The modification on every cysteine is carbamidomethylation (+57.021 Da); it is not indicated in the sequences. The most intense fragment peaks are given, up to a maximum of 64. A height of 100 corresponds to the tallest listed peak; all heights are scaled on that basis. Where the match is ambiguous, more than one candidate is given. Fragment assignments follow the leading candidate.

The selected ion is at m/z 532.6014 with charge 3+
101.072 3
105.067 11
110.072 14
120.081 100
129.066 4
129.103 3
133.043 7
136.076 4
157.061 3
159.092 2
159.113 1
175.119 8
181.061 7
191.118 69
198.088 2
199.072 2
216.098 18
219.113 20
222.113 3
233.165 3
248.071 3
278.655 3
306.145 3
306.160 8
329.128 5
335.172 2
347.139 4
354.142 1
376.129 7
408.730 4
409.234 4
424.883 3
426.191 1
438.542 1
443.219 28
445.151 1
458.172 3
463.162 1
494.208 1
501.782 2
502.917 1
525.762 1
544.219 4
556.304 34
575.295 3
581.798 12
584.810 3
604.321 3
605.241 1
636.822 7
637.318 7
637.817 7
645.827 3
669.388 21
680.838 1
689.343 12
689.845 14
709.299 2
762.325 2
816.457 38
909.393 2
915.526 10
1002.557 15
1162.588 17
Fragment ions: y1 175.119; y2 306.160; y3 443.219; y3++ 222.113; y4 556.304; y4++ 278.655; y5 669.388; y6 816.457; y6++ 408.730; y7 915.526; y8 1002.557; y8++ 501.782; y9 1162.588; y9++ 581.798; y11++ 689.343; b2 219.113; b3 306.145; y3-NH3 426.191; b7-H2O 762.325; b8-H2O 909.393; a2 191.118; int(SQ-H2O) 198.088; int(SQ) 216.098; int(CS) 248.071; int(CSV-H2O) 329.128; int(CSV) 347.139; int(SQC) 376.129; int(SQCS) 463.162; int(CSVF) 494.208; imm Q 101.072; imm H 110.072; imm F 120.081; imm C(cam) 133.043; y11++ M+1 689.845
Leading candidate: AFSQCSVFIIHMR (0.99)
Molecular formula: C71H110N20O18S2 | Monoisotopic mass: 1594.7748 Da | Intensity explained: 83% | Cleavages seen: 11 of 12 | Measured neutral mass: 1594.782 Da

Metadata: The analysed material came from Homo sapiens. Conditions of this sample: strain: U2OS; material: cells; method: Q Exactive HF; fraction: F6. Digested with trypsin. Peptide fragmentation: HCD.